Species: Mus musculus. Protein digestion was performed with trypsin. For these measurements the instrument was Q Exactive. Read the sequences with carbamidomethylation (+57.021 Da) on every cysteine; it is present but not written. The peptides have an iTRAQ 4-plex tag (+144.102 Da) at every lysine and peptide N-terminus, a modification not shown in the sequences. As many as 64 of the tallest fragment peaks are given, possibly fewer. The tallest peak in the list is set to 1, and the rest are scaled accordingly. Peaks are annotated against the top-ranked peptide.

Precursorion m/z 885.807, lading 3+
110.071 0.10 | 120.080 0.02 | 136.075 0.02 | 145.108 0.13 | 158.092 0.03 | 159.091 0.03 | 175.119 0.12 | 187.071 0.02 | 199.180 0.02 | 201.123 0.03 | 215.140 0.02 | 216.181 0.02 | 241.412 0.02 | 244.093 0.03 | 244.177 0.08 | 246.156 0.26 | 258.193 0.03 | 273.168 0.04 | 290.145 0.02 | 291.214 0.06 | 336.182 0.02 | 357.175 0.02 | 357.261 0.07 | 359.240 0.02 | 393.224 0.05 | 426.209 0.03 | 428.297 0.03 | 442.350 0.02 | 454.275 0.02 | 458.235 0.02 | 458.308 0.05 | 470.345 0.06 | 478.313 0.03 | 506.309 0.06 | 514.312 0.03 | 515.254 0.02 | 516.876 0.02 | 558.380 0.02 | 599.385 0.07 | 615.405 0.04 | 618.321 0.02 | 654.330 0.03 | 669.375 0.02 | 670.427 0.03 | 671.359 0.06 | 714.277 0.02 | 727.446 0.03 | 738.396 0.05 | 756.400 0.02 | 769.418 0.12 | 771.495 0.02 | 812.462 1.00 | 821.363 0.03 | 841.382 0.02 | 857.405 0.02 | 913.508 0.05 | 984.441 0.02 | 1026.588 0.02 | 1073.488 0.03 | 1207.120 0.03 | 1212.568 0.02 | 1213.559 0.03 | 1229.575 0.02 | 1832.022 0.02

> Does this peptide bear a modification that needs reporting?
No reportable modification.

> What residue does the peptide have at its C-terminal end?
R = arginine.

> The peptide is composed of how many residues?
It contains 25 residues.

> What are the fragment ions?
ion	m/z
y1 +R	175.12
y2 +A	246.16
y4 +PD	458.24
y6 +GR	671.36
y6²⁺	336.18
y12	1229.58
b1 +V	244.18
b2 +L	357.26
b3 +L	470.35
b4 +E	599.39
b5 +A	670.43
b6 +G	727.45
b8 +EG	913.51
b9 +L	1026.59
y1-NH3	158.09
y6-NH3	654.33
y12-NH3	1212.57
a1	216.18
a3	442.35
GEG internal	244.09
GEGL internal	357.18
DGRP internal	426.21
whole tag	145.11

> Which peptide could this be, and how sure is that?
VLLEAGEGLVTVTPTTGSDGRPDAR [0.99]

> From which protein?
Dipeptidyl peptidase 3 (Dpp3, Q99KK7), residues 578 to 602.

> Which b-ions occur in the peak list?
b1, b2, b3, b4, b5, b6, b8 and b9.

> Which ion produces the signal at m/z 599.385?
m/z 599.385 = b4; the first 4 residues (VLLE), charge 1+.

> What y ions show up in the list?
y1, y2, y4, y6 and y12.